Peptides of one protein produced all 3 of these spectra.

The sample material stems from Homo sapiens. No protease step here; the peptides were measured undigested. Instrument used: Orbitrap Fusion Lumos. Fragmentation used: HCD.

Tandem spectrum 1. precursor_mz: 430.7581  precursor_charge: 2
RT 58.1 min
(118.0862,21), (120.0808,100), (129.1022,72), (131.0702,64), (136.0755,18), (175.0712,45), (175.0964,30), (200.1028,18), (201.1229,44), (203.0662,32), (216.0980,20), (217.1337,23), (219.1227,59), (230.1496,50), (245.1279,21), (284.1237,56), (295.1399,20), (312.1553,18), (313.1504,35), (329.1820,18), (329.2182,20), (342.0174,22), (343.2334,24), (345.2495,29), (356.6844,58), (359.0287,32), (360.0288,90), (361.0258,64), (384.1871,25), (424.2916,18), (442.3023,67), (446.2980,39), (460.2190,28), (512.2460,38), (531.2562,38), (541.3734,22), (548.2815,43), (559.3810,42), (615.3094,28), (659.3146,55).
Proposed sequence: DSVLTKVV (near certain, 99%)
Assignments: 118.0862 y1 | 175.0712 a2 | 203.0662 b2 | 284.1237 b3-18 | 345.2495 y3 | 446.2980 y4 | 541.3734 y5-18 | 559.3810 y5

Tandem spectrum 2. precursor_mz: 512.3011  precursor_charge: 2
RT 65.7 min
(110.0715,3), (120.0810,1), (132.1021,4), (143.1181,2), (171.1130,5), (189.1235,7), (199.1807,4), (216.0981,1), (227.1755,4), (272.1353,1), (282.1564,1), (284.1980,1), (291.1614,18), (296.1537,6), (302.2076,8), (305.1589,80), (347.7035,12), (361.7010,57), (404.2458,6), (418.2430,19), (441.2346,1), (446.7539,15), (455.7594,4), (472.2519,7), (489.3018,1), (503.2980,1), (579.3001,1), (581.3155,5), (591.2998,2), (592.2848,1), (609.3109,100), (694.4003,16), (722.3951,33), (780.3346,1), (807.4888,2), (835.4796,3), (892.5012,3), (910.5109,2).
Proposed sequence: RDLSHILGI (near certain, 99%)
Assignments: 110.0715 imm. H | 132.1021 y1 | 171.1130 y2-18 | 189.1235 y2 | 199.1807 int IL-28 | 227.1755 int IL | 272.1353 b2 | 284.1980 y3-18 | 296.1537 b5-18^2+ | 302.2076 y3 | 305.1589 b5^2+ | 361.7010 b6^2+ | 418.2430 b7^2+ | 446.7539 b8^2+ | 472.2519 b4 | 503.2980 prec-18^2+ | 581.3155 a5 | 591.2998 b5-18 | 592.2848 b5-17 | 609.3109 b5 | 694.4003 a6 | 722.3951 b6 | 807.4888 a7 | 835.4796 b7 | 892.5012 b8

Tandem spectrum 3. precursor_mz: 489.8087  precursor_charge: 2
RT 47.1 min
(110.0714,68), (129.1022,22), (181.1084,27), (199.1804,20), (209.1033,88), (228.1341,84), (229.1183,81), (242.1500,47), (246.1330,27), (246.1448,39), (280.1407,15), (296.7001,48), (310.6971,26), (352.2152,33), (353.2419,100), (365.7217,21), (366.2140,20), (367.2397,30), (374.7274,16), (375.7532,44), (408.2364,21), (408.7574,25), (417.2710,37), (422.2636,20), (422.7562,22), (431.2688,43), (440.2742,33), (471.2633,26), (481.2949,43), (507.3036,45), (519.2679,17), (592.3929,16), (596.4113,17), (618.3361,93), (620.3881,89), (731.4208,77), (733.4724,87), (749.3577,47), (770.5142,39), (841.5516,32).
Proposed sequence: HAAKVILQV (near certain, 99%)
Assignments: 110.0714 imm. H | 181.1084 a2 | 209.1033 b2 | 228.1341 y2-18 | 229.1183 y2-17 | 242.1500 int LQ | 246.1448 y2 | 280.1407 b3 | 310.6971 b6^2+ | 367.2397 b7^2+ | 408.2364 b4 | 422.2636 b8-18^2+ | 422.7562 b8-17^2+ | 431.2688 b8^2+ | 481.2949 prec-17^2+ | 507.3036 b5 | 592.3929 a6 | 620.3881 b6 | 733.4724 b7 | 770.5142 y7 | 841.5516 y8

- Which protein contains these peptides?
  E3 ubiquitin-protein ligase RNF213 (RNF213, Q63HN8).